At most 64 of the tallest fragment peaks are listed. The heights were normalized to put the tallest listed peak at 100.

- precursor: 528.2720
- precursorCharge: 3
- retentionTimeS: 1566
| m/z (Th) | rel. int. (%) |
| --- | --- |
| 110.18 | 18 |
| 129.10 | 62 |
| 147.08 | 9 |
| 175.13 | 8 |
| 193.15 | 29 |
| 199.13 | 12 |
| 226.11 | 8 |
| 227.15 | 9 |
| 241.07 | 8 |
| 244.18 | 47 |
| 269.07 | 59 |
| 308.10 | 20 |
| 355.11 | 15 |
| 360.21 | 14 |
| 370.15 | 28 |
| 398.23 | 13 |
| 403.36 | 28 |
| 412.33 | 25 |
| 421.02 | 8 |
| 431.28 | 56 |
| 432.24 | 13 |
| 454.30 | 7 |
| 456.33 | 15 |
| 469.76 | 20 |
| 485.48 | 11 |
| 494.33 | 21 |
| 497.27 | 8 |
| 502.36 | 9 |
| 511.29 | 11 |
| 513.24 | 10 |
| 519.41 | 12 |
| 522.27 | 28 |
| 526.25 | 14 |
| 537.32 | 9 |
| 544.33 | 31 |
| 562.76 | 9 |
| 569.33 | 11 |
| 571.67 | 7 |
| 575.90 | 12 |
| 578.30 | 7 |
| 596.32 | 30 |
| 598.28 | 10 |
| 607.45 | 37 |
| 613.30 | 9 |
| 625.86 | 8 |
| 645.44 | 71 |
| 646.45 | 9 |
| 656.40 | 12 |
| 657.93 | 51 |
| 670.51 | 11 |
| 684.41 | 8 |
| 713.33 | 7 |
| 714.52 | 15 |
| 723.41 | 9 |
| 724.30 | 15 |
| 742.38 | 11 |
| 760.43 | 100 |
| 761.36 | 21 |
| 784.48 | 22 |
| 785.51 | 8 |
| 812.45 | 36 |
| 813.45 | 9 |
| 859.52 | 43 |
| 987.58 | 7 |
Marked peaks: 175.13 = y1 +R; 360.21 = y3 +QG; 431.28 = y4 +A; 544.33 = y5 +I; 645.44 = y6 +T; 760.43 = y7 +D; 859.52 = y8 +V; 987.58 = y9 +K; 494.33 = y9++; 607.45 = y11++ +PE; 657.93 = y12++ +T; 723.41 = y13++ +M; 269.07 = b2 +HM; 370.15 = b3 +T; 596.32 = b5 +PE; 724.30 = b6 +K; 412.33 = b7++ +V; 469.76 = b8++ +D; 742.38 = y7-H2O; 485.48 = y9-H2O++; 714.52 = y13-H2O++; 578.30 = b5-H2O; 403.36 = b7-H2O++; 511.29 = b9-H2O++; 241.07 = a2; 522.27 = prec-H2O+++; 110.18 = immonium H; 432.24 = y4 isotope; 646.45 = y6 isotope; 761.36 = y7 isotope
ID: HMTPEKVDTIAQGR
Confidence: 0.99
Chemical formula: C66H111N21O22S; Monoisotopic mass: 1581.7933 Da; Backbone bonds with an ion: 11 of 13; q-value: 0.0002; Measured neutral mass: 1581.794 Da; Stretches of unproven order: P4-E5, Q12-G13

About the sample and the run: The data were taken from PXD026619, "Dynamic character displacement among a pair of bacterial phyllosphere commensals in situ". Species listed for the study: Rhizobium sp. Leaf68 and Sphingomonas sp. Leaf257. The digesting enzyme was trypsin. The peptide ions were fragmented by HCD; the mass spectrometer was Orbitrap Fusion. Fragment masses are of low resolution, good to about 0.5 m/z.